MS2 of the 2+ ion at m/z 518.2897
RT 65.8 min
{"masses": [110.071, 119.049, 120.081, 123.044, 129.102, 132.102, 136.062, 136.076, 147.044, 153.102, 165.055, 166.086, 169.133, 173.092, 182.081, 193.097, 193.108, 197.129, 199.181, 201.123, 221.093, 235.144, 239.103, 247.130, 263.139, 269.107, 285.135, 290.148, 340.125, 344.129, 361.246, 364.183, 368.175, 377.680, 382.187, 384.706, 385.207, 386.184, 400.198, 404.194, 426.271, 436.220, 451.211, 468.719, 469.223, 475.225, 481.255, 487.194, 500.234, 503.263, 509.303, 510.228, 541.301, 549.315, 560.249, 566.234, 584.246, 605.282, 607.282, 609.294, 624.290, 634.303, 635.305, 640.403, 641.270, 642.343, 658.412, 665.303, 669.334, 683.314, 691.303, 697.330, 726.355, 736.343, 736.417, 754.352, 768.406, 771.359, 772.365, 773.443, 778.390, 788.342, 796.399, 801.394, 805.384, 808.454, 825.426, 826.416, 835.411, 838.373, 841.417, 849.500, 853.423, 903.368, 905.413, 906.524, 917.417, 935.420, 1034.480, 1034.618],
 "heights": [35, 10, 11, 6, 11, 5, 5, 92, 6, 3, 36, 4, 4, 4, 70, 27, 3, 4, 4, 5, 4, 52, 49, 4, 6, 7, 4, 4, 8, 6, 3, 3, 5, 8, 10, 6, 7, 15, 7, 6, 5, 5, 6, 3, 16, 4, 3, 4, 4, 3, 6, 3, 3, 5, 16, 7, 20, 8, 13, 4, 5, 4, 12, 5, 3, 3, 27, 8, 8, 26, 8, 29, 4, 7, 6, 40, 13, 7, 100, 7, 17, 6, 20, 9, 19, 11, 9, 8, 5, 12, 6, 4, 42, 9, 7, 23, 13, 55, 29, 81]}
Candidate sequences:
1. VYDPSLKTL - 90%
Calculated monoisotopic mass: 1034.5648 Da; Error: +0.0 ppm; Share of listed intensity explained: 14%; From protein: Metastasis-associated protein MTA3 (MTA3, Q9BTC8); Neutral mass: 1034.565 Da
Fragment annotation: y1 = 132.102, y3 = 361.246, y6 = 658.412, y7 = 773.443, b2 = 263.139, b4 = 475.225, y6-H2O = 640.403, a2 = 235.144, imm(Y) = 136.076
Likely interfering peptide: VPFHSDLGY, charge 2, m/z 517.75; its peaks: y1 = 182.081, b2 = 197.129, y2 = 239.103, b4 = 481.255, b6 = 683.314, y6 = 691.303, b7 = 796.399, y7 = 838.373, b8 = 853.423

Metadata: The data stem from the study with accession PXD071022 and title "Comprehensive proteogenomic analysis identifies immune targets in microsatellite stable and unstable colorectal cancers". The sample analysed here came from Homo sapiens. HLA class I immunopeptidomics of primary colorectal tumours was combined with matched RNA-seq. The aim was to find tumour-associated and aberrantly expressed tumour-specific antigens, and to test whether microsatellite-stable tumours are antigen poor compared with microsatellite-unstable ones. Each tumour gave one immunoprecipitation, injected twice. Conditions of this sample: material: primary tumor tissue (sigmoid colon); clinical group: colon adenocarcinoma; extract: HLA class I peptides (W6/32 immunoprecipitation). The workflow contained no protease digestion step. MS used: Orbitrap Ascend.